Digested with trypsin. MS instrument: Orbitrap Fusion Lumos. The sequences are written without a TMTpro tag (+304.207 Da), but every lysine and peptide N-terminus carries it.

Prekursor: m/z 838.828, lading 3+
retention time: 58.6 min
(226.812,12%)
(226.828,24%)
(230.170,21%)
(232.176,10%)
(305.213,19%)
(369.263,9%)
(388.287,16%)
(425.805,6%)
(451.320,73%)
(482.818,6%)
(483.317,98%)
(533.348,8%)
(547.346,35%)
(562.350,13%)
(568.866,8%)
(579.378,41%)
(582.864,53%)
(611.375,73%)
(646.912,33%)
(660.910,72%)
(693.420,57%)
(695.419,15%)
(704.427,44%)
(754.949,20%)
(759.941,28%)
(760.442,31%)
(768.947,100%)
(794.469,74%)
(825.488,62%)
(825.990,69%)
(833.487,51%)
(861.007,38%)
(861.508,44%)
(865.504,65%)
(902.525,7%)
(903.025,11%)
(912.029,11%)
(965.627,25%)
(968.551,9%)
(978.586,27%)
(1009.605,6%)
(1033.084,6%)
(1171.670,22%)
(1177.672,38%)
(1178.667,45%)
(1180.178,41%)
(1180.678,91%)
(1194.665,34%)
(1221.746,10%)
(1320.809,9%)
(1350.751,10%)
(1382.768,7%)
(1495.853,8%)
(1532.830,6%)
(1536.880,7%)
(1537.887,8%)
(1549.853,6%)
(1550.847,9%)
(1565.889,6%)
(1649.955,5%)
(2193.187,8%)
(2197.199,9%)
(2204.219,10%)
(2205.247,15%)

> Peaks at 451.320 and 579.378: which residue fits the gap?
Observed 128.058, residue mass 128.059, matched to glutamine (Q).

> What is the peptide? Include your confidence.
- KLDQAGVSELATNQK (firm)

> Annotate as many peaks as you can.
305.213 = tag ion, 369.263 = b(1)++, 425.805 = b(2)++, 451.320 = y(1), 483.317 = b(3)++, 547.346 = b(4)++, 562.350 = y(2)-NH3, 579.378 = y(2), 582.864 = b(5)++, 611.375 = b(6)++, 660.910 = b(7)++, 693.420 = y(3), 695.419 = b(8)-H2O++, 704.427 = b(8)++, 759.941 = b(9)-H2O++, 760.442 = b(9)-H2O++ iso1, 768.947 = b(9)++, 794.469 = y(4), 825.488 = b(10)++, 825.990 = b(10)++ iso1, 861.007 = b(11)++, 861.508 = b(11)++ iso1, 865.504 = y(5), 902.525 = b(12)-H2O++, 903.025 = b(12)-NH3++, 965.627 = b(3), 968.551 = b(13)++, 978.586 = y(6), 1194.665 = y(8), 1221.746 = b(6), 1320.809 = b(7), 1350.751 = y(10), 1532.830 = y(12)-NH3, 1536.880 = b(9), 1537.887 = b(9) iso1, 1549.853 = y(12), 1550.847 = y(12) iso1, 1649.955 = b(10)

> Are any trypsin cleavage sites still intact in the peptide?
1: after K1.